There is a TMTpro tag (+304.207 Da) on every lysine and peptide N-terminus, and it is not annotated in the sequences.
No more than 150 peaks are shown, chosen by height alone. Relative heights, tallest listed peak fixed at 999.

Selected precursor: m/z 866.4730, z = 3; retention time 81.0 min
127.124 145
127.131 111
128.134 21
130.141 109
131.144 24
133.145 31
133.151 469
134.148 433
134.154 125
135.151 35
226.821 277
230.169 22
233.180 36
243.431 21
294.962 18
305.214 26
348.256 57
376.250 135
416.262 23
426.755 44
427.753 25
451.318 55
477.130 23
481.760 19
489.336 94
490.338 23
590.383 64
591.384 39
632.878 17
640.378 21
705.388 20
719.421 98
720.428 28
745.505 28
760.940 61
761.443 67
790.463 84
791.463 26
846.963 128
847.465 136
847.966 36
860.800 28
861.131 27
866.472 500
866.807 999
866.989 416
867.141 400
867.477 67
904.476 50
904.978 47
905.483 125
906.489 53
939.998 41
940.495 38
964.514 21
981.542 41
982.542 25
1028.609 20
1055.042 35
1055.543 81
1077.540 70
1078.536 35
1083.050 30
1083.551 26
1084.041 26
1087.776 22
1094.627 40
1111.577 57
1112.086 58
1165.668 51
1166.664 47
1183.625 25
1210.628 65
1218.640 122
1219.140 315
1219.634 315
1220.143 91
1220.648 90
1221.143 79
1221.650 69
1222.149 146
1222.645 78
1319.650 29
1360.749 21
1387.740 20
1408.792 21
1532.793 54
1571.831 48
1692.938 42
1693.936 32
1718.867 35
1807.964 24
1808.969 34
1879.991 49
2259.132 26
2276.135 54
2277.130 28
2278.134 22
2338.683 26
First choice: ALTEAN[Deamidated]GDIELAIENMRK, firm, 99%
Mods: deamidation on N6 | Molecular formula: C99[13C]14H191N25[15N]4O37S | Calculated mass: 2596.4027 Da | Precursor mass error: -2.1 ppm | Matched intensity: 67%
Assigned peaks: 866.807 -> precursor+++ M+1; 866.472 -> precursor+++; 133.151 -> tag reporter; 134.148 -> tag reporter; 867.141 -> precursor+++ M+2; 127.124 -> tag reporter; 847.465 -> y12++ M+1; 376.250 -> b1; 846.963 -> y12++; 905.483 -> b6; 134.154 -> tag reporter; 127.131 -> tag reporter; 130.141 -> tag reporter; 719.421 -> b4; 489.336 -> b2; 790.463 -> b5; 1055.543 -> y16++ M+1; 1077.540 -> b8; 867.477 -> precursor+++ M+3; 761.443 -> y10++ M+1; 590.383 -> b3; 760.940 -> y10++; 1112.086 -> y17++ M+1; 348.256 -> a1; 1111.577 -> y17++; 451.318 -> y1; 906.489 -> b6 M+1; 1165.668 -> y7; 904.476 -> y13++; 1166.664 -> y7 M+1; 904.978 -> y13++ M+1; 426.755 -> y4++; 1692.938 -> y12; 939.998 -> y14++; 981.542 -> y5; 1094.627 -> y6; 591.384 -> b3 M+1; 940.495 -> y14++ M+1; 847.966 -> y12++ M+2; 1078.536 -> b8 M+1; 135.151 -> tag reporter; 1055.042 -> y16++; 1808.969 -> y13 M+1; 1693.936 -> y12 M+1; 133.145 -> tag reporter; 1319.650 -> b10; 860.800 -> precursor-NH3+++; 720.428 -> b4 M+1; 861.131 -> precursor-NH3+++ M+1; 791.463 -> b5 M+1; 305.214 -> whole tag; 982.542 -> y5 M+1; 131.144 -> tag reporter; 1807.964 -> y13; 490.338 -> b2 M+1; 964.514 -> y5-NH3; 128.134 -> tag reporter

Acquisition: The protease here was trypsin. Tandem mass spectra were obtained on Orbitrap Fusion Lumos.